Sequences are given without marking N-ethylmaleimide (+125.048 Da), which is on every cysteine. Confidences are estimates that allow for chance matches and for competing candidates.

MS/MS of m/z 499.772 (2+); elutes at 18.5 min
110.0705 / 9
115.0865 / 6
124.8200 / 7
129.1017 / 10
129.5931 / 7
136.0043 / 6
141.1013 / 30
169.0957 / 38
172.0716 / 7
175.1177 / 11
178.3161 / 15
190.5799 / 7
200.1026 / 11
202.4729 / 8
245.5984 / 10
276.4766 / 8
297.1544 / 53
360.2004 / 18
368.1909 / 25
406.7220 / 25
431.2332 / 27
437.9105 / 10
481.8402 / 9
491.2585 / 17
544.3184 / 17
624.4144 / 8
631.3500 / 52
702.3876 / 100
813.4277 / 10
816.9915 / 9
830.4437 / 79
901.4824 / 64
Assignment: PAQASLAGQR (confidence 99%)
Molecular formula: C41H71N15O14 | Calculated mass: 997.5305 Da | Matched intensity: 79% | Order not shown by the fragments: G8-Q9
Marked peaks:
110.0705 / 9 ?
115.0865 / 6 ?
124.8200 / 7 ?
129.1017 / 10 ?
129.5931 / 7 ?
136.0043 / 6 ?
141.1013 / 30 a2
169.0957 / 38 b2
172.0716 / 7 ?
175.1177 / 11 y1
178.3161 / 15 ?
190.5799 / 7 ?
200.1026 / 11 internal AQ
202.4729 / 8 ?
245.5984 / 10 ?
276.4766 / 8 ?
297.1544 / 53 b3
360.2004 / 18 y3
368.1909 / 25 b4
406.7220 / 25 y8-H2O++
431.2332 / 27 y4
437.9105 / 10 ?
481.8402 / 9 ?
491.2585 / 17 p-NH3++
544.3184 / 17 y5
624.4144 / 8 ?
631.3500 / 52 y6
702.3876 / 100 y7
813.4277 / 10 ?
816.9915 / 9 ?
830.4437 / 79 y8
901.4824 / 64 y9

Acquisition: Organisms in this study: Yarrowia lipolytica and Rhodotorula toruloides. Sample conditions: strain: IFO0880; material: cells; method: label-free data-dependent acquisition, Orbitrap Fusion Lumos. The proteins underwent trypsin digestion. The fragments were produced by HCD.